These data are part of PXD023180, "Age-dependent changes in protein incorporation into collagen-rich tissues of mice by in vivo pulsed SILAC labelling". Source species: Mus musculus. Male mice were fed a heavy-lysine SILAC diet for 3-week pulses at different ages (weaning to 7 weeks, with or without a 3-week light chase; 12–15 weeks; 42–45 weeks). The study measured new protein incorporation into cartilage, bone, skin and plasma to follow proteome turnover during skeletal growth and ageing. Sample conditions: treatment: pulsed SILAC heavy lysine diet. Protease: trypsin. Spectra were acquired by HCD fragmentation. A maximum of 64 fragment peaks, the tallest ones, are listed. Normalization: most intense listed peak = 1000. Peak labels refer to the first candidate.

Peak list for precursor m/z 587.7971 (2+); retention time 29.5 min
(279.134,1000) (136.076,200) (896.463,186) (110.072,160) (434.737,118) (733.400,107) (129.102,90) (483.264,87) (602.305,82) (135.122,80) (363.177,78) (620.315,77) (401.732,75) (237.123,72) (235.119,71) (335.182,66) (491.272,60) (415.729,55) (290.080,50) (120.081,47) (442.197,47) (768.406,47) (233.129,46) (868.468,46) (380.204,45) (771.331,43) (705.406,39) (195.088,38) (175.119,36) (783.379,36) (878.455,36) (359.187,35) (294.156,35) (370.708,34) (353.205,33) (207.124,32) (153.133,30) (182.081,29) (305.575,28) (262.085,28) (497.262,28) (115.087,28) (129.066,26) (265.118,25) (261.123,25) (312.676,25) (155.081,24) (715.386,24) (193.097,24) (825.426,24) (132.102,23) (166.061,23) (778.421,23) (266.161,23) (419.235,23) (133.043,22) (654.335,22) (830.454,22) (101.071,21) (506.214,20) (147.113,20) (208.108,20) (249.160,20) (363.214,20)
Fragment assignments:
- 101.071: a2+
- 110.072: immonium H
- 129.066: b2+
- 136.076: immonium Y
- 155.081: int GP
- 182.081: y1+
- 207.124: int PH-CO
- 208.108: b3-H2O+
- 235.119: int PH
- 261.123: y2-H2O+
- 266.161: int HK
- 279.134: y2+
- 335.182: a4+
- 363.177: b4+
- 363.214: int PHK
- 442.197: y3+
- 491.272: b5+
- 497.262: b9++
- 602.305: b6-H2O+
- 620.315: b6+
- 705.406: a7+
- 715.386: b7-H2O+
- 733.400: b7+
- 768.406: int PHKEIY
- 868.468: a8+
- 878.455: b8-H2O+
- 896.463: b8+
Best hit: AGPHKEIYPY
Posterior probability: 99%
Also possible: nothing close
Molecular formula: C56H79N13O15 | Calculated monoisotopic mass: 1173.5819 Da | Intensity explained: 63% | Cleavages seen: 7 of 9 | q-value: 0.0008 | Taxon: Mus musculus | Measured neutral mass: 1173.580 Da | Order not fixed by the main ion series: A1-G2, P3-H4